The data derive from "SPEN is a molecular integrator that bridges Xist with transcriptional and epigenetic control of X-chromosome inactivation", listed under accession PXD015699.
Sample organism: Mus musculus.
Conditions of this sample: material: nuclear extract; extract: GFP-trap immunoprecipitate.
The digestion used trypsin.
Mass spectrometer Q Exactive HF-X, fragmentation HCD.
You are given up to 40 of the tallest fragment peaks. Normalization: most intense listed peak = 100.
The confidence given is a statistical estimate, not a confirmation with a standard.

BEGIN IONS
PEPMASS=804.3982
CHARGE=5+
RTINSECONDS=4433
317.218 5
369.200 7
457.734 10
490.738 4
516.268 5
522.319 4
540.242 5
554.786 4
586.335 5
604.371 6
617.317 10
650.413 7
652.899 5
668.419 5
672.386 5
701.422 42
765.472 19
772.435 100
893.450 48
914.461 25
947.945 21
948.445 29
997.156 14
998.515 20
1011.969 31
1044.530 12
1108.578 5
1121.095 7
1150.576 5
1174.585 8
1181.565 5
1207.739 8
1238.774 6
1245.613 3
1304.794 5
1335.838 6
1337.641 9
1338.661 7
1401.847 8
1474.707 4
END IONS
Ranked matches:
  VDFADTEHRYQQQYLQPLPLTHYELVTDTFGHR (confidence 90%)
Mods: none
Backbone bonds with an ion: 10 of 32
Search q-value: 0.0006
Protein's organism: Mus musculus
Neutral mass: 4016.955 Da
Order not fixed by the main ion series: V1-Q13, Y14-L15, P17-L18, P19-T21, E24-D28, G31-R33
Fragment ions:
  893.450 y15++
  1011.969 b16++
  948.445 b15++ iso1
  914.461 y8-H2O+
  947.945 b15++
  998.515 y17++
  617.317 y5+
  457.734 y8-H2O++
  1337.641 y11+
  1174.585 y10+
  369.200 y3+
  516.268 y4+
  540.242 b13+++
  1474.707 y12+